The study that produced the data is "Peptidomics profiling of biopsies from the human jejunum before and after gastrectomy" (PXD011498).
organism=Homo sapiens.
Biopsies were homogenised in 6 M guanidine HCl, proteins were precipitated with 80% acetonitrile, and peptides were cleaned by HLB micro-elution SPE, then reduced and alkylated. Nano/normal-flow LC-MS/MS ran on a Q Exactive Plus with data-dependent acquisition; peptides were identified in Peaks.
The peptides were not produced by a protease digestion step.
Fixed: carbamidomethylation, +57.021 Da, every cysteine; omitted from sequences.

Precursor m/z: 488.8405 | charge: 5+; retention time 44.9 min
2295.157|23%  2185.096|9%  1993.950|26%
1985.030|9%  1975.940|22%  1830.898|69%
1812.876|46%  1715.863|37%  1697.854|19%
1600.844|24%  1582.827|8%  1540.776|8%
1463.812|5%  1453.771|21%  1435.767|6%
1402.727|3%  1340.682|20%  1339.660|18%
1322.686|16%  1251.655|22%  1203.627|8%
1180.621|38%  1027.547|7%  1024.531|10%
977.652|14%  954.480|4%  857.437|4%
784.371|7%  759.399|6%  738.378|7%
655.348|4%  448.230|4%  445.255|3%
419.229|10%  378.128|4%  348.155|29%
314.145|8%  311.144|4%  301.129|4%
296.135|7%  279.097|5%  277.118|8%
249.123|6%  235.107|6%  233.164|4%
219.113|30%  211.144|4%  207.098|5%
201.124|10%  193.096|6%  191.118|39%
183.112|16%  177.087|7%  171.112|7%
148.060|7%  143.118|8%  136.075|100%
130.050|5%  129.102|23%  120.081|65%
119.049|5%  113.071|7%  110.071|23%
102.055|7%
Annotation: [(177.09, "y2"), (314.15, "y3"), (784.37, "y7"), (1203.63, "y10"), (1340.68, "y11"), (1453.77, "y12"), (1600.84, "y13"), (1715.86, "y14"), (1830.90, "y15"), (1993.95, "y16"), (219.11, "b2"), (348.16, "b3"), (296.14, "y3-H2O"), (1322.69, "y11-H2O"), (1435.77, "y12-H2O"), (1582.83, "y13-H2O"), (1697.85, "y14-H2O"), (1812.88, "y15-H2O"), (1975.94, "y16-H2O"), (191.12, "a2"), (143.12, "GI-CO internal"), (171.11, "GI internal"), (249.12, "FE-CO internal"), (277.12, "FE internal"), (279.10, "YD internal"), (301.13, "HY internal"), (378.13, "DDF internal"), (102.06, "Imm-E"), (110.07, "Imm-H"), (120.08, "Imm-F"), (136.08, "Imm-Y")]
Potential peptides:
  AFEVYDDFLHYKKGIYHHTG (99%)
Error: +0.5 ppm | Explained intensity: 69% | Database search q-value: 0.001 | From protein: Dipeptidyl peptidase 1 (CTSC, P53634) | Location: 373-392 | Organism: Homo sapiens